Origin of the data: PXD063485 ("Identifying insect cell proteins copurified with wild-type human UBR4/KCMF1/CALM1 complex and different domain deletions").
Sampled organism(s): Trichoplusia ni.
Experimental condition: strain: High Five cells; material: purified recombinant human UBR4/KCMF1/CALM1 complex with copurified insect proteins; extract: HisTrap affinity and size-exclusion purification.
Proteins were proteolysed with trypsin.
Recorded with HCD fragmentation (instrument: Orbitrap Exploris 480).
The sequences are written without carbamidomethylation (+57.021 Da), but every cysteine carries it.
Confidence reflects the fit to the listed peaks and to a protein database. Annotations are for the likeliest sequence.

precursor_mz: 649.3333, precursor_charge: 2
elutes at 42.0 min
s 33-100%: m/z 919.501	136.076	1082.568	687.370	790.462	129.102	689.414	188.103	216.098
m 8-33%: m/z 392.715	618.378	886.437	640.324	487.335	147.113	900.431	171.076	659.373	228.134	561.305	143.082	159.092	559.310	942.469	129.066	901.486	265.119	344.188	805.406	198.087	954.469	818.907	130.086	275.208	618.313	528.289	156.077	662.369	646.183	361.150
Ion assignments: [(129.102, "y1-H2O"), (130.086, "y1-NH3"), (136.076, "imm Y"), (147.113, "y1"), (188.103, "a2"), (198.087, "b2-H2O"), (216.098, "b2"), (265.119, "internal TY"), (361.150, "b3-H2O"), (487.335, "y4"), (618.378, "y5"), (640.324, "parent-H2O++"), (689.414, "y6"), (790.462, "y7"), (901.486, "y8-H2O"), (919.501, "y8"), (1082.568, "y9")]
Sequence: NTYETAMAIRK, probability 99%
Modified residues: none; Elemental formula: C55H92N16O18S; Monoisotopic mass: 1296.6496 Da; Cleavages seen: 7 of 10; Species: Trichoplusia ni; Observed mass: 1296.652 Da; Order not fixed by the main ion series: N1-T2, A8-R10